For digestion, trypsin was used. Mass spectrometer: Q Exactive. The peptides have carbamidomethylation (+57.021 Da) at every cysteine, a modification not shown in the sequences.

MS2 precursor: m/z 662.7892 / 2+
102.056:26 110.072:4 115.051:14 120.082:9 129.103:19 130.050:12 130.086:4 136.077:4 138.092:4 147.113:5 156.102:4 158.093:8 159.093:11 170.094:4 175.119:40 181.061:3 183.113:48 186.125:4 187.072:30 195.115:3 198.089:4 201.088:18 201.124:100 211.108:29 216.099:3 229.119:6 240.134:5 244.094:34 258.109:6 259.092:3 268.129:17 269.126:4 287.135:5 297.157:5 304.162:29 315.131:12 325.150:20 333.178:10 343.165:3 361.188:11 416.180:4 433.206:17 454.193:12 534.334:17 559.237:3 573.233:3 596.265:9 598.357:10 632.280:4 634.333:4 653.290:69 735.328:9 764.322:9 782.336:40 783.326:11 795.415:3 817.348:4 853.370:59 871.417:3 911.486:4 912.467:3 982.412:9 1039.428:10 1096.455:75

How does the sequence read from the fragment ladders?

The neutral mass is 1323.564 Da for the 2+ precursor at m/z 662.7892.

The y series goes from the C-terminus, and its starting value is water plus a proton (19.018):
y1 175.119: +156.101 = R
y2 304.162: +129.043 = E
y3 433.206: +129.044 = E
y4 596.265: +163.059 = Y
y5 653.290: +57.025 = G
y6 782.336: +129.046 = E
y7 853.370: +71.034 = A
y8 982.412: +129.042 = E
y9 1039.428: +57.016 = G
y10 1096.455: +57.027 = G
The last y ion falls 228.12 short of MH+, which corresponds to tentatively D + L/I, or E + V, order unknown

b ladder, read from the N-terminal end, beginning with a proton (1.007):
b2 229.119: +228.112 = tentatively D + L/I, or E + V, or M + P, order unknown
b ion 343.165: +114.046 = a gap consistent with N, or G + G

Putting the steps together: <gap 228.112>GGEAEGYEER. This is not a full sequence.

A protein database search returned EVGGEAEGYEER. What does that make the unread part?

228.112 = EV (calculated 228.111)
Whole peptide: calculated 1323.558 Da, measured 1323.564.

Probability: 0.99
Fragment annotation: 102.056 is a(1), 115.051 is internal GG, 136.077 is immonium Y, 158.093 is y(1)-NH3, 175.119 is y(1), 187.072 is internal GE, 201.088 is internal EA, 201.124 is a(2), 211.108 is b(2)-H2O, 229.119 is b(2), 244.094 is internal GGE, 258.109 is internal GEA, 259.092 is internal EE, 268.129 is b(3)-H2O, 287.135 is y(2)-NH3, 304.162 is y(2), 315.131 is internal GGEA, 325.150 is b(4)-H2O, 343.165 is b(4), 416.180 is y(3)-NH3, 433.206 is y(3), 454.193 is b(5)-H2O, 596.265 is y(4), 653.290 is y(5), 764.322 is y(6)-H2O, 782.336 is y(6), 853.370 is y(7), 982.412 is y(8), 1039.428 is y(9), 1096.455 is y(10)